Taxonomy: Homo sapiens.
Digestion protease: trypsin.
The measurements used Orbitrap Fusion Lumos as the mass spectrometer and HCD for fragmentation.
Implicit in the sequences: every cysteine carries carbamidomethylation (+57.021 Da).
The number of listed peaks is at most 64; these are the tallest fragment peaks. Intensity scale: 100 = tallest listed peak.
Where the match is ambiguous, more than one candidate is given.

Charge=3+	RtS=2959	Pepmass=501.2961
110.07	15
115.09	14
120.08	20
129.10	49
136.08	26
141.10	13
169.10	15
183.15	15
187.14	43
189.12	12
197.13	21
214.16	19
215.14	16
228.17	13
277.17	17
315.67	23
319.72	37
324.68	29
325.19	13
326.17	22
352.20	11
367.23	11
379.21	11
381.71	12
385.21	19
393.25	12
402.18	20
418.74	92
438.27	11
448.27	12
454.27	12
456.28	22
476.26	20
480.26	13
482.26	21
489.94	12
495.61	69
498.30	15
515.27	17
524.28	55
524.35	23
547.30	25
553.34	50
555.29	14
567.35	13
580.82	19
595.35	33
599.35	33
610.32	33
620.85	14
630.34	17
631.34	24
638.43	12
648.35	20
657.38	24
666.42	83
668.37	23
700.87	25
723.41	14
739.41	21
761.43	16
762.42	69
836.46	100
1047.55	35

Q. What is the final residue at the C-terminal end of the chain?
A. It is glycine (G).

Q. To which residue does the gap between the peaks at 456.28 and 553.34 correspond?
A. The spacing of 97.06 matches proline (P), whose residue mass is 97.05.

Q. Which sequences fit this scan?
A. VKVEPIPAIGHATLG
How sure: high, 99%
Could also be: none in contention

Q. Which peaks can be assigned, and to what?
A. y2 189.12, y6 555.29, y7 668.37, y8 739.41, y9 836.46, y9^2 418.74, b2 228.17, b4 456.28, b5 553.34, b5^2 277.17, b6 666.42, b13^2 657.38, y5-H2O 480.26, b4-H2O 438.27, a6 638.43, VEP internal 326.17, AIGH internal 379.21, KVEP internal 454.27, PAIGH internal 476.26, PAIGHA internal 547.30, imm H 110.07

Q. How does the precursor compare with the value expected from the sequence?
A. The computed m/z is 501.2961; the error is therefore 0.0 ppm.

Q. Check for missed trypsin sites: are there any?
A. 1 found, after K2.

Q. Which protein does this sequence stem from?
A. Forkhead box protein K2 (FOXK2, Q01167), residues 526 to 540.